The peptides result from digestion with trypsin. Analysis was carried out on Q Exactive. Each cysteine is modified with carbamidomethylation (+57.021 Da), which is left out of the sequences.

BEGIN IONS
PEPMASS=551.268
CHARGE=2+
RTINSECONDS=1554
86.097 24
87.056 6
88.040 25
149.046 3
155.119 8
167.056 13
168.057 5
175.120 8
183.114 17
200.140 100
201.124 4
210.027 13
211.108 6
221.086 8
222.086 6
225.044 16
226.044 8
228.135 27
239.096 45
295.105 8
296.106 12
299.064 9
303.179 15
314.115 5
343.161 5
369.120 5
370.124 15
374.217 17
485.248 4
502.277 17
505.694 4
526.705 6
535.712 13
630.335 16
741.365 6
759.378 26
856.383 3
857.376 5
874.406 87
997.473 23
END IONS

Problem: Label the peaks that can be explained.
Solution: 86.097 -> immonium L/I; 87.056 -> a1; 88.040 -> immonium D; 175.120 -> y1; 200.140 -> a2; 211.108 -> b2-17; 228.135 -> b2; 303.179 -> y3; 343.161 -> b3; 374.217 -> y4; 485.248 -> y5-17; 502.277 -> y5; 630.335 -> y6; 741.365 -> y7-18; 759.378 -> y7; 856.383 -> b8; 857.376 -> y8-17; 874.406 -> y8

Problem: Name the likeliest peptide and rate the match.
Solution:
  NLDEQQAGAR: high, 99%

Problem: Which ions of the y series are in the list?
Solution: y1, y3, y4, y5, y6, y7 and y8.

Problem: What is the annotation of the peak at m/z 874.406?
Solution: The annotation at m/z 874.406 is y8, which stands for the last 8 residues (DEQQAGAR), charge 1+.

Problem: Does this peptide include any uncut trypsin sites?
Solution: Zero.